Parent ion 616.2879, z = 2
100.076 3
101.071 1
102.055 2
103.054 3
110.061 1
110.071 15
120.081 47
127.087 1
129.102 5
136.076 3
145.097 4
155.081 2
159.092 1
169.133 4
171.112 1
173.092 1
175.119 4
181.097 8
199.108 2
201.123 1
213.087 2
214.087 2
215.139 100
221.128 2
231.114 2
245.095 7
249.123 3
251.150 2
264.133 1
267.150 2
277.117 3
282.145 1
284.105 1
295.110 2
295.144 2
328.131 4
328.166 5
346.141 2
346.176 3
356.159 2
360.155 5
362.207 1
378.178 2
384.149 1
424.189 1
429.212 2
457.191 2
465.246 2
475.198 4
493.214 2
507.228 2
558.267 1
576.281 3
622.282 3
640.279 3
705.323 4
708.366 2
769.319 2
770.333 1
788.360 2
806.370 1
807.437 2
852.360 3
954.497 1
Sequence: M[Oxidation]PTFFETFPV, almost certain, 98%
Elemental formula: C60H82N10O16S
Calculated mass: 1230.5631 Da
Precursor mass error: -1.5 ppm
Matched intensity: 73%
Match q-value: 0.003
Neutral mass: 1230.561 Da
What each peak is: 100.08 (y1-18) | 102.06 (imm E) | 120.08 (imm F) | 171.11 (internal PT-28) | 181.10 (b2-64) | 199.11 (internal PT) | 215.14 (y2) | 221.13 (internal TF-28) | 231.11 (internal TF-18) | 245.10 (b2) | 249.12 (internal TF) | 267.15 (internal FF-28) | 277.12 (internal FE) | 282.15 (b3-64) | 295.14 (internal FF) | 328.13 (b3-18) | 328.17 (internal PTF-18) | 346.14 (b3) | 346.18 (internal PTF) | 362.21 (y3) | 424.19 (internal FFE) | 429.21 (b4-64) | 475.20 (b4-18) | 493.21 (b4) | 576.28 (b5-64) | 622.28 (internal PTFFE) | 640.28 (b5) | 705.32 (b6-64) | 769.32 (b6) | 806.37 (b7-64) | 852.36 (b7-18)

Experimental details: Sample from Arabidopsis thaliana. Recorded for this sample: genotype: FER-GFP transgenic; treatment: FER-GFP pull-down. Cleaved with trypsin. Instrument: Q Exactive Plus; fragmentation: HCD.